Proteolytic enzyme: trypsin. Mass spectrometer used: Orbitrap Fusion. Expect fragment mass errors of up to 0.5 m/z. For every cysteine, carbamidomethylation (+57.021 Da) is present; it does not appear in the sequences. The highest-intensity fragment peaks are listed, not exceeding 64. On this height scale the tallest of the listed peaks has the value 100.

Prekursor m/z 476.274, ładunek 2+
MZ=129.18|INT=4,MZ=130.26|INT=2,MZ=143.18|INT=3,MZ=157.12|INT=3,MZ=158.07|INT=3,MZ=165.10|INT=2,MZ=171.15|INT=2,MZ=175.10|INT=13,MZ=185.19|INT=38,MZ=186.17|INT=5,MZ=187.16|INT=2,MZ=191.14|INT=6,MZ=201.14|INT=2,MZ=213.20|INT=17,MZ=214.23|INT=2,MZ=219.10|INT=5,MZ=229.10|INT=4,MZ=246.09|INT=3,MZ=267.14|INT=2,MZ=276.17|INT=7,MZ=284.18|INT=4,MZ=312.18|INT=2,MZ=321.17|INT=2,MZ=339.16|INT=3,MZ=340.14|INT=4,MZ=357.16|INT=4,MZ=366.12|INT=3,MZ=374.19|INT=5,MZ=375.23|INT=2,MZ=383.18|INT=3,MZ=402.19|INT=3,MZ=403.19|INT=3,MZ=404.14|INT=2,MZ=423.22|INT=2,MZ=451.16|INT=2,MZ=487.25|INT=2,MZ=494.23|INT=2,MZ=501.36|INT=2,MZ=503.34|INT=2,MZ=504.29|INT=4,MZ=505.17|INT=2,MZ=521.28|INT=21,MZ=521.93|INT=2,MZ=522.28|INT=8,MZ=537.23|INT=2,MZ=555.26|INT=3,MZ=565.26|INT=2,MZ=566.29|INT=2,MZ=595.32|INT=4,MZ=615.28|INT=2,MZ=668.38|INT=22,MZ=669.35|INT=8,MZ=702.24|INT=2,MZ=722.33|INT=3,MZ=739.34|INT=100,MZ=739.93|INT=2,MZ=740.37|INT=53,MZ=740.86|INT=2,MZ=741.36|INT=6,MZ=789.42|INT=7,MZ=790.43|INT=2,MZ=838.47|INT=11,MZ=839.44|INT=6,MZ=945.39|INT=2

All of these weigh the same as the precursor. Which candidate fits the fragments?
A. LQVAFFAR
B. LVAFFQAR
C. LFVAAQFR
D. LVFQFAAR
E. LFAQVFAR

Selected: B, LVAFFQAR. Matched b and y ions stand at 3 for A, 9 for B, 3 for C, 5 for D and 3 for E.

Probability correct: 99%
Assigned peaks: 175.10 [y1+], 246.09 [y2+], 374.19 [y3+], 521.28 [y4+], 668.38 [y5+], 739.34 [y6+], 838.47 [y7+], 213.20 [b2+], 284.18 [b3+], 157.12 [y1-H2O+], 158.07 [y1-NH3+], 229.10 [y2-NH3+], 357.16 [y3-NH3+], 504.29 [y4-NH3+], 722.33 [y6-NH3+], 185.19 [a2+], 375.23 [y3+ isotope], 505.17 [y4-NH3+ isotope], 669.35 [y5+ isotope], 839.44 [y7+ isotope]